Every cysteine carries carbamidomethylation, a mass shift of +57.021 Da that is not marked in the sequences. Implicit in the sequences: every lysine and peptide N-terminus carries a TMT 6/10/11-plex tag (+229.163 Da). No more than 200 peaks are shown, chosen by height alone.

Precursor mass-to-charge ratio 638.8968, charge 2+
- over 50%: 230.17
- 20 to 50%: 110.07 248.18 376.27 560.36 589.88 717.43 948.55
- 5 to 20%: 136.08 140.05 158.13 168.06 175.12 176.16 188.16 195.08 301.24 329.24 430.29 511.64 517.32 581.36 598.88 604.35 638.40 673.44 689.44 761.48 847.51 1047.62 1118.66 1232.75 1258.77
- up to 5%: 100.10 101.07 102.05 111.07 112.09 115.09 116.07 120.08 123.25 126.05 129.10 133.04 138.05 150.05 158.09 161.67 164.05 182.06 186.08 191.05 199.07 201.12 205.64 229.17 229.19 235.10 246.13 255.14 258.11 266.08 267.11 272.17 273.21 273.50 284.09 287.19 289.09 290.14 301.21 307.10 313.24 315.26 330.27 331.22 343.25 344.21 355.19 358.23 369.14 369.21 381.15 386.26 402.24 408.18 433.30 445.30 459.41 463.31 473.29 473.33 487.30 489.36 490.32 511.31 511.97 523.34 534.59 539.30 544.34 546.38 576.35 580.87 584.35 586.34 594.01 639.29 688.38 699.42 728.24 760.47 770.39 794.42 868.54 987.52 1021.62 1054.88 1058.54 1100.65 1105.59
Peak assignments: 376.27: y1+ +K; 463.31: y2+ +S; 560.36: y3+ +P; 673.44: y4+ +L; 760.47: y5+ +S; 847.51: y6+ +S; 948.55: y7+ +T; 329.24: b1+ +V; 430.29: b2+ +T; 517.32: b3+ +S; 604.35: b4+ +S; 717.43: b5+ +L; 445.30: y2-H2O+; 586.34: b4-H2O+; 699.42: b5-H2O+; 301.24: a1+; 576.35: a4+; 689.44: a5+; 230.17: cleaved tag
Putative peptide: VTSSLPSK
Conf.: 0.99
Modified residues: only the fixed ones; Elemental formula: C51[13C]8H103N11[15N]2O17; Precursor error: -1.1 ppm; Explained intensity: 42%; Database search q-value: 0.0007; Protein: Uncharacterized protein (NEMVEDRAFT_v1g203881, A7RY61); Location: 125-132; Organism: Nematostella vectensis; Stretches of unproven order: none

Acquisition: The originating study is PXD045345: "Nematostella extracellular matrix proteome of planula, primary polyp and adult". Material from Nematostella vectensis was analysed. Sample details: material: decellularized mesoglea (extracellular matrix). Enzyme used for proteolysis: trypsin. Acquired on Q Exactive.